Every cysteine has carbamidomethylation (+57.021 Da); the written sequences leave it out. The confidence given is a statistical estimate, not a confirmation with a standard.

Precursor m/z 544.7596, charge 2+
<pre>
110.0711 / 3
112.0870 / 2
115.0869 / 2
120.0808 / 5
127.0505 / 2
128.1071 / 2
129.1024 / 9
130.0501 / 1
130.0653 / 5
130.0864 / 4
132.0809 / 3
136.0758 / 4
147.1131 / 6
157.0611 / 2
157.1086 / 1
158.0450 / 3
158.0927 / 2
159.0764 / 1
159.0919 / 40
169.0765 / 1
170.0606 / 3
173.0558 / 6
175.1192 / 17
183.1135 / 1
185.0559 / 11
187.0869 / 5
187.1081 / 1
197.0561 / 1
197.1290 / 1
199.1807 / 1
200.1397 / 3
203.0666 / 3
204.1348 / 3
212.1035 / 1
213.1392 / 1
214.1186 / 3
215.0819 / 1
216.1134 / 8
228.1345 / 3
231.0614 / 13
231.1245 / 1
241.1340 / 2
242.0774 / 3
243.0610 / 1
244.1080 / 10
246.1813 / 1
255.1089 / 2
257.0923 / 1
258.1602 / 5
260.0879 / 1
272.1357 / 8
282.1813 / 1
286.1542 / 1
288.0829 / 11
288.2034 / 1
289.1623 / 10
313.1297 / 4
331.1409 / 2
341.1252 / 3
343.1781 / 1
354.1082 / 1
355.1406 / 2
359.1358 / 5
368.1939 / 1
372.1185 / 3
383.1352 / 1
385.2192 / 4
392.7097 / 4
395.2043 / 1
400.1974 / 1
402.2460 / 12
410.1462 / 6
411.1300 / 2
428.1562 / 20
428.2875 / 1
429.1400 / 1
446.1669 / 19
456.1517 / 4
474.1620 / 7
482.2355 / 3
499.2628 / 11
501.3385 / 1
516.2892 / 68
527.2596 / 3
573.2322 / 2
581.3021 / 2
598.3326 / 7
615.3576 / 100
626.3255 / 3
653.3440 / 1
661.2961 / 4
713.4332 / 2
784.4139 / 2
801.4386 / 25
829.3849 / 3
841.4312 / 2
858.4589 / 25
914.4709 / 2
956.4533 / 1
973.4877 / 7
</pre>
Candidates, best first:
  DDGWVNLNR [confident]
PTMs: none | Molecular formula: C46H69N15O16 | Calculated mass: 1087.5047 Da | Precursor mass error: -0.0 ppm | Share of listed intensity explained: 73% | Backbone bonds with an ion: 8 of 8 | From protein: Dermatopontin (DPT, Q07507) | Residues: 35-43 | Protein's organism: Homo sapiens | Measured neutral mass: 1087.505 Da | Residues whose order the peaks leave open: none
Marked peaks: 112.09 is immonium R-NH3 | 157.11 is y1-H2O | 158.09 is y1-NH3 | 159.09 is immonium W | 173.06 is int. DG | 175.12 is y1 | 200.14 is int. NL-CO | 203.07 is a2 | 214.12 is int. VN | 216.11 is int. GW-CO | 228.13 is int. NL | 231.06 is b2 | 244.11 is int. GW | 258.16 is int. WV-CO | 260.09 is a3 | 272.14 is y2-NH3 | 286.15 is int. WV | 288.08 is b3 | 289.16 is y2 | 343.18 is int. GWV | 359.14 is int. DGW | 385.22 is y3-NH3 | 392.71 is y6-NH3++ | 400.20 is int. WVN | 402.25 is y3 | 446.17 is a4 | 456.15 is b4-H2O | 474.16 is b4 | 499.26 is y4-NH3 | 516.29 is y4 | 573.23 is b5 | 598.33 is y5-NH3 | 615.36 is y5 | 784.41 is y6-NH3 | 801.44 is y6 | 841.43 is y7-NH3 | 858.46 is y7 | 956.45 is y8-NH3 | 973.49 is y8

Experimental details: Source species: Homo sapiens. Experimental condition: clinical group: histologically normal; time: adult; material: prostate; extract: SDS-PAGE gel protein fractionation; method: gel fractionation, LTQ Orbitrap Elite; fraction: 20. Frag. method: HCD.